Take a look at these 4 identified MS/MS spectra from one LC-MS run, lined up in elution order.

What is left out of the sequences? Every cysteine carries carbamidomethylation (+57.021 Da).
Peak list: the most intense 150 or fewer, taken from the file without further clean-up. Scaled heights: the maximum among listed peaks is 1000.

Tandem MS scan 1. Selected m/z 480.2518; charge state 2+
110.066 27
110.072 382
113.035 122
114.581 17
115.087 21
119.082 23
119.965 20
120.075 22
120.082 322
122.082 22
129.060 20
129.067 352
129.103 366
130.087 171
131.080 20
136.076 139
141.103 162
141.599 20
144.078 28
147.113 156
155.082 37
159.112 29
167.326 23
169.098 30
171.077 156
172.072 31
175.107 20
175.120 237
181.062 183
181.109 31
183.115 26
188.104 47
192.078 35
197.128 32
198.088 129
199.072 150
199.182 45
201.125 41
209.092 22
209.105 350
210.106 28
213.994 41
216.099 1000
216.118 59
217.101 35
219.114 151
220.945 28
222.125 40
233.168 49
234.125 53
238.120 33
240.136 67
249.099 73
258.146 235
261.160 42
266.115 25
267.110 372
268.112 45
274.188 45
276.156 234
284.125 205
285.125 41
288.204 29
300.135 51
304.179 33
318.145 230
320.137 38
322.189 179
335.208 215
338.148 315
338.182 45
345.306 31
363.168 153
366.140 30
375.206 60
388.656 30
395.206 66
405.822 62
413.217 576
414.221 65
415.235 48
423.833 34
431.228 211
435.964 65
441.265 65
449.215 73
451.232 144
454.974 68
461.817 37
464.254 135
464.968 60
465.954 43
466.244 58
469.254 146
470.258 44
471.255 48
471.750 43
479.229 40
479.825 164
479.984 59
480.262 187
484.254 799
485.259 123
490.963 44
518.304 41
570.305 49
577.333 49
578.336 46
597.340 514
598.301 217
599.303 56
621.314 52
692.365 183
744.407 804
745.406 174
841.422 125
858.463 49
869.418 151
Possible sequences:
1. TNFLAHEK	very strong
Fragment matches:
y1 +K 147.11
y2 +E 276.16
y3 +H 413.22
y4 +A 484.25
y5 +L 597.34
y6 +F 744.41
b2 +TN 216.10
b3 +F 363.17
y1-H2O 129.10
y1-NH3 130.09
y2-H2O 258.15
y3-H2O 395.21
y4-H2O 466.24
y7-NH3 841.42
b2-H2O 198.09
b2-NH3 199.07
a2 188.10
internal-AH-CO 181.11
internal-AH 209.11
internal-FL-CO 233.17
internal-HE-H2O 249.10
internal-FL 261.16
internal-HE 267.11
internal-AHE-H2O 320.14
internal-LAH 322.19
internal-AHE 338.15
internal-NFL 375.21
internal-LAHE 451.23
immonium H 110.07
immonium F 120.08
internal-AH M+1 210.11
b2 M+1 217.10
internal-HE M+1 268.11
y3 M+1 414.22
y4 M+1 485.26
y6 M+1 745.41

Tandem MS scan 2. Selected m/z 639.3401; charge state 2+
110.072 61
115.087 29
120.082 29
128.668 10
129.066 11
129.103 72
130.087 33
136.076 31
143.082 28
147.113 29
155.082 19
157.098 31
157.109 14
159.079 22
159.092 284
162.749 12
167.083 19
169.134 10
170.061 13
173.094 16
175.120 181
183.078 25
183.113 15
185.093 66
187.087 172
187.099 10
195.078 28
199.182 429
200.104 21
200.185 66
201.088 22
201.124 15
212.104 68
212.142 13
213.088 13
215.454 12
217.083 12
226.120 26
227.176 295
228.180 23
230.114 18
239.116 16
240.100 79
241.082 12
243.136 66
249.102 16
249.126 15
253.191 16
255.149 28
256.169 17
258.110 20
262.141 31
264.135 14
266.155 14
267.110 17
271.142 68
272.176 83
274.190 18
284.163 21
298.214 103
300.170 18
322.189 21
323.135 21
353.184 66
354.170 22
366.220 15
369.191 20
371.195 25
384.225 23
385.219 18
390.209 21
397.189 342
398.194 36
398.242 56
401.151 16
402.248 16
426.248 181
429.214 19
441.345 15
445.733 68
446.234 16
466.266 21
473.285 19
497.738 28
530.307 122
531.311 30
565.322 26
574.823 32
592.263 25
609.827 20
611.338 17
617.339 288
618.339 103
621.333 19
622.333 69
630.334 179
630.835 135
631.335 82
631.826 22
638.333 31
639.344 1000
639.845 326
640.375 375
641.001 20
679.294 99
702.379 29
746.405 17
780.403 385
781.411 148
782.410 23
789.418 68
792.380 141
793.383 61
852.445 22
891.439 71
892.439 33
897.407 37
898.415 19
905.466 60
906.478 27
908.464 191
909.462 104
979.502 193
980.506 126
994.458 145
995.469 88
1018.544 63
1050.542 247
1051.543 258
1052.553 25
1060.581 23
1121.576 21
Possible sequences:
1. LIAAQYSGAQVR isolated at M+1	strong
Fragment matches:
y1 +R 175.12
y2 +V 274.19
y3 +Q 402.25
y4 +A 473.29
y5 +G 530.31
y6 +S 617.34
y7 +Y 780.40
y8 +Q 908.46
y9 +A 979.50
y10 +A 1050.54
b2 +LI 227.18
b3 +A 298.21
y1-H2O 157.11
y3-NH3 385.22
y6-H2O^2 300.17
y8-NH3 891.44
y8-H2O^2 445.73
a2 199.18
internal-AA-CO 115.09
internal-GA 129.07
internal-AA 143.08
internal-AQ 200.10
internal-IAA 256.17
internal-AAQ 271.14
internal-IAAQ 384.23
immonium Y 136.08
a2 M+1 200.19
b2 M+1 228.18
y8-H2O^2 M+1 446.23
y5 M+1 531.31
y6 M+1 618.34
y7 M+1 781.41
y7 M+2 782.41
y8-NH3 M+1 892.44
y8 M+1 909.46
y9 M+1 980.51
y10 M+1 1051.54
y10 M+2 1052.55

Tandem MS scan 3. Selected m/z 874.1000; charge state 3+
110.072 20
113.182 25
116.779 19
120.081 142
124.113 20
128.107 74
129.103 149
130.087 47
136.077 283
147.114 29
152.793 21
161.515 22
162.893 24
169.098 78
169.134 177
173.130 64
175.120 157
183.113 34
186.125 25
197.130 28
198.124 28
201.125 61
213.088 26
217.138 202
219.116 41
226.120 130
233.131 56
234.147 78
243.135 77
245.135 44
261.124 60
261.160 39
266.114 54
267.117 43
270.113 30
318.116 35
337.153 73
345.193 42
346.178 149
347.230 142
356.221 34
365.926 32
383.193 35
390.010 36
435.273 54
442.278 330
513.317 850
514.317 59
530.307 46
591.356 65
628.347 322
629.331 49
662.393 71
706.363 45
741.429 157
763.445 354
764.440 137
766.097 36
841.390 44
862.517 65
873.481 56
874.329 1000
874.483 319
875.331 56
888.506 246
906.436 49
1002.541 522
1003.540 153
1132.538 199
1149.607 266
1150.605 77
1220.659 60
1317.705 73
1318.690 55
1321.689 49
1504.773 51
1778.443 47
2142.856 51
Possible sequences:
1. VGAEICARIM[+15.9949]EGPAFNFLDAPAVR	strong
Fragment matches:
y1 +R 175.12
y4 +PAV 442.28
y5 +A 513.32
y6 +D 628.35
y7 +L 741.43
y8 +F 888.51
y9 +N 1002.54
y10 +F 1149.61
y11 +A 1220.66
y12 +P 1317.71
a2 129.10
internal-PA 169.10
internal-AF 219.12
internal-GPA 226.12
internal-EI 243.14
internal-FL 261.16
immonium F 120.08
y5 M+1 514.32
y9 M+1 1003.54
y10 M+1 1150.61
Likely co-fragmented peptide: VTYMEEERNFTTEQVTAMLLSK, 3+, precursor 874.09. Ions: y1 147.11, b2 201.13, y2 234.15, y3 347.23, y5 591.36, y6 662.39, y7 763.45, y8 862.52

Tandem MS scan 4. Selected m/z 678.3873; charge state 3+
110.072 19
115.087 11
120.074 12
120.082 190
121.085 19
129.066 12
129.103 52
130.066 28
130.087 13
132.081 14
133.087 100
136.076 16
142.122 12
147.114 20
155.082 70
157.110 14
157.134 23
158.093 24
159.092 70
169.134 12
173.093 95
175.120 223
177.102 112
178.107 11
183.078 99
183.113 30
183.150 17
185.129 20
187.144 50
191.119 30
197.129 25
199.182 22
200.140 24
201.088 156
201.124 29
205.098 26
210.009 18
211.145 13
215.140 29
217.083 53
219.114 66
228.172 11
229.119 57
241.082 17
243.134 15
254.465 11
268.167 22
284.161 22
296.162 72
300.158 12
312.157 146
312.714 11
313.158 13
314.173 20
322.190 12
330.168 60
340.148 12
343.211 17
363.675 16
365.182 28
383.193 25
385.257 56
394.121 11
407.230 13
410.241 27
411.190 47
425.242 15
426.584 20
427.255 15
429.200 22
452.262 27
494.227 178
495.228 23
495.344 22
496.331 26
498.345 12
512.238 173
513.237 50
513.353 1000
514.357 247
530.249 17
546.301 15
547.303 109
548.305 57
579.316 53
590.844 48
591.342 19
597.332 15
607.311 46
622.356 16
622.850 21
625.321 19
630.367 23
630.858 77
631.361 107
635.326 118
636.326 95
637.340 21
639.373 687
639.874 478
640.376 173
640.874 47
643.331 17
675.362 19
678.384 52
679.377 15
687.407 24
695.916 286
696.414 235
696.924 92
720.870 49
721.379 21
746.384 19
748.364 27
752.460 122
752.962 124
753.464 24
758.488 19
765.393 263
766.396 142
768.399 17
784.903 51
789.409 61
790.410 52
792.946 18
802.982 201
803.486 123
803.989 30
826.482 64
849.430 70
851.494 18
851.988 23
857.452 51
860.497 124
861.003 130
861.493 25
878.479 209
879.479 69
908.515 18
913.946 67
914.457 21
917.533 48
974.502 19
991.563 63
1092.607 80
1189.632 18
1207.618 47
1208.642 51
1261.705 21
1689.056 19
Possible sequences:
1. EALDTILPPTRPTDKPLR	very strong
Fragment matches:
y1 +R 175.12
y3 +PL 385.26
y4 +K 513.35
y7 +PTD 826.48
y10^2 +PTR 590.84
y11^2 +P 639.37
y12^2 +L 695.92
y13^2 +I 752.46
y14^2 +T 802.98
y15^2 +D 860.50
b2 +EA 201.09
b3 +L 314.17
b4 +D 429.20
b5 +T 530.25
b6 +I 643.33
y1-H2O 157.11
y1-NH3 158.09
y4-H2O 495.34
y4-NH3 496.33
y11-H2O^2 630.37
y11-NH3^2 630.86
y12-NH3^2 687.41
y15-H2O^2 851.49
y15-NH3^2 851.99
b2-H2O 183.08
b3-H2O 296.16
b4-H2O 411.19
b5-H2O 512.24
b6-H2O 625.32
a2 173.09
p^3 678.38
internal-AL-CO 157.13
internal-LP-CO 183.15
internal-AL 185.13
internal-TI-CO 187.14
internal-TI-H2O 197.13
internal-LD-CO 201.12
internal-LP 211.15
internal-TI 215.14
internal-DT 217.08
internal-LD 229.12
internal-ALD 300.16
internal-LDT-H2O 312.16
internal-LDT 330.17
internal-PPTR 452.26
internal-LDT-H2O M+1 313.16
b5-H2O M+1 513.24
y4 M+1 514.36
y10^2 M+1 591.34
y11-NH3^2 M+1 631.36
y11^2 M+1 639.87
y11^2 M+2 640.38
y11^2 M+3 640.87
y12^2 M+1 696.41
y13^2 M+1 752.96
y13^2 M+2 753.46
y14^2 M+1 803.49
y14^2 M+2 803.99
y15^2 M+1 861.00

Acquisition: The sample was obtained from Homo sapiens. Fragmentation was carried out by HCD.